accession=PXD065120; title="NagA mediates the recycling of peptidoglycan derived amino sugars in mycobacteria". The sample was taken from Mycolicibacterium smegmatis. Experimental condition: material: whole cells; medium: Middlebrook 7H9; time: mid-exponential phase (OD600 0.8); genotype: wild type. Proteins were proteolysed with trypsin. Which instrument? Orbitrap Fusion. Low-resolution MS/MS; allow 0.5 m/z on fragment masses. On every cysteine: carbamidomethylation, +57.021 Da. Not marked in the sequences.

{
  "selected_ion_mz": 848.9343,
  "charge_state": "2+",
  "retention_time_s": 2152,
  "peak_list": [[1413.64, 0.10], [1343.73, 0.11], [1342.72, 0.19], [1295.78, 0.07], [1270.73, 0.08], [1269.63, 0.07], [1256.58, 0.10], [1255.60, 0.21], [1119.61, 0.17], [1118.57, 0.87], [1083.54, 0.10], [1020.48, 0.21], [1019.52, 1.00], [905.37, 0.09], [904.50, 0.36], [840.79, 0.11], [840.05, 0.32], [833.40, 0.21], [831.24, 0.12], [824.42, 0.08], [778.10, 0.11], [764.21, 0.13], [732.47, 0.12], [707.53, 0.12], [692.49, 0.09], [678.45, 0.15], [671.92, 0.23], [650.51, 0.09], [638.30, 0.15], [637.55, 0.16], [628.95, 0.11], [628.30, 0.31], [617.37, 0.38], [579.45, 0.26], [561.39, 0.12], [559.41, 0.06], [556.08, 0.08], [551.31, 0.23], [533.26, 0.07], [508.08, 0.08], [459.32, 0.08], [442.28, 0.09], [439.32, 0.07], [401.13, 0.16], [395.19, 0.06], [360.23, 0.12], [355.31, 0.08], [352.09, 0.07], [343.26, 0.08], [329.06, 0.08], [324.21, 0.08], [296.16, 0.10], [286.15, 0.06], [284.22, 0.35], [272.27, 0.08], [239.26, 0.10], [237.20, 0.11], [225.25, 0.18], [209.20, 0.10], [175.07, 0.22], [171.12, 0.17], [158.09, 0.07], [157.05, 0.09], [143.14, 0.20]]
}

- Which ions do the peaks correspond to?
  175.07 = y1+ +R, 360.23 = y3+ +GQ, 459.32 = y4+ +V, 617.37 = y6+ +SA, 732.47 = y7+ +D, 833.40 = y8+ +T, 904.50 = y9+ +A, 1019.52 = y10+ +D, 1118.57 = y11+ +V, 1255.60 = y12+ +H, 628.30 = y12++, 1342.72 = y13+ +S, 671.92 = y13++, 1413.64 = y14+ +A, 707.53 = y14++, 764.21 = y15++ +L, 171.12 = b2+ +GI, 284.22 = b3+ +L, 355.31 = b4+ +A, 442.28 = b5+ +S, 579.45 = b6+ +H, 678.45 = b7+ +V, 157.05 = y1-H2O+, 286.15 = y2-NH3+, 343.26 = y3-NH3+, 561.39 = b6-H2O+, 143.14 = a2+, 650.51 = a7+, 840.05 = p-H2O++, 905.37 = y9+ isotope, 1020.48 = y10+ isotope, 1119.61 = y11+ isotope, 1256.58 = y12+ isotope, 1343.73 = y13+ isotope

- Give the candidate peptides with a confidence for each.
  1) GILASHVDATDSAVGQR - 99%

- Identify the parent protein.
  Ferredoxin-dependent glutamate synthase 1 (MSMEG_6459, A0R684), residues 1476 to 1492 (shared; other genes: 1).

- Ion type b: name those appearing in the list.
  b2, b3, b4, b5, b6 and b7.

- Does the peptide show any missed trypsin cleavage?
  No site was missed.

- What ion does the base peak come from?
  You are looking at y10+ at m/z 1019.52, which corresponds to the last 10 residues (DATDSAVGQR), charge 1+.